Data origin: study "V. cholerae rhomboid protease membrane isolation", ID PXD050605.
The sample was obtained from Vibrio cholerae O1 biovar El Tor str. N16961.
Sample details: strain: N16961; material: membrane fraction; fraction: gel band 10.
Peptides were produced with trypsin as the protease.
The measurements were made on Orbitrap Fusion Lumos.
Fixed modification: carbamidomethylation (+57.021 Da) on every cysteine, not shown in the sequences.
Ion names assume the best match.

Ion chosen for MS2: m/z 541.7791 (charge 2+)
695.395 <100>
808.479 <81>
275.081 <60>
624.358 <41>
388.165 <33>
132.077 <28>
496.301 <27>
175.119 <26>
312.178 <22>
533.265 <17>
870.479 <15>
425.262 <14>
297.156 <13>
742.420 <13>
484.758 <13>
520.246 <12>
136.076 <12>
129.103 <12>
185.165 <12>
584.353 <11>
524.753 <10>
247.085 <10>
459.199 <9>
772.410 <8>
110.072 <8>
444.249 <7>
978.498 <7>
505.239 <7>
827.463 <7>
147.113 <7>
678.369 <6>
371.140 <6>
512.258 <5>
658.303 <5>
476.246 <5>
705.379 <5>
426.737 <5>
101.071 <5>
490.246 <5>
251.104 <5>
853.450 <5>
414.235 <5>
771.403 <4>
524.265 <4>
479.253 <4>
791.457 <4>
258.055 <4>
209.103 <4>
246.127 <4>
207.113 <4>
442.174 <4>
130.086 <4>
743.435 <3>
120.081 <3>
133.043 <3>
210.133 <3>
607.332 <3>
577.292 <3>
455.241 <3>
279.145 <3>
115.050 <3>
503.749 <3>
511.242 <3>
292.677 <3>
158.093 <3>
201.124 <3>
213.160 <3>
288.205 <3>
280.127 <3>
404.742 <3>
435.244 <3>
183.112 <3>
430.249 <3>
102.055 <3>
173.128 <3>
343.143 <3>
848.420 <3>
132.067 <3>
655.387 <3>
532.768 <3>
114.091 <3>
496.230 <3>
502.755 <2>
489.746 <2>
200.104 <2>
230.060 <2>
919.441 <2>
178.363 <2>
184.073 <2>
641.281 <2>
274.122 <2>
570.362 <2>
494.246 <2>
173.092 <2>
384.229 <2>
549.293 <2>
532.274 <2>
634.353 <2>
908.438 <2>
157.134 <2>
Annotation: 175.119 y1; 312.178 y2; 425.262 y3; 496.301 y4; 624.358 y5; 695.395 y6; 808.479 y7; 404.742 y7^2+; 484.758 y8^2+; 275.081 b2; 388.165 b3; 459.199 b4; 658.303 b6; 908.438 b8; 158.093 y1-NH3; 607.332 y5-NH3; 678.369 y6-NH3; 791.457 y7-NH3; 476.246 y8-NH3^2+; 258.055 b2-NH3; 371.140 b3-NH3; 442.174 b4-NH3; 247.085 a2; 533.265 p-NH3^2+; 200.104 internal AQ; 246.127 internal CL-CO; 274.122 internal CL; 101.071 immonium Q; 110.072 immonium H; 133.043 immonium C(cam)
Assignment: NCLAQAIHR
Estimated probability: 99%
Formula: C44H75N17O13S
Calculated mass: 1081.5451 Da
Precursor mass error: -1.3 ppm
Matched intensity: 60%
Protein match: Asparagine--tRNA ligase (asnS, Q9KSF9)
Residues: 142-150
Species: Vibrio cholerae
Neutral mass: 1081.544 Da
Order not shown by the fragments: none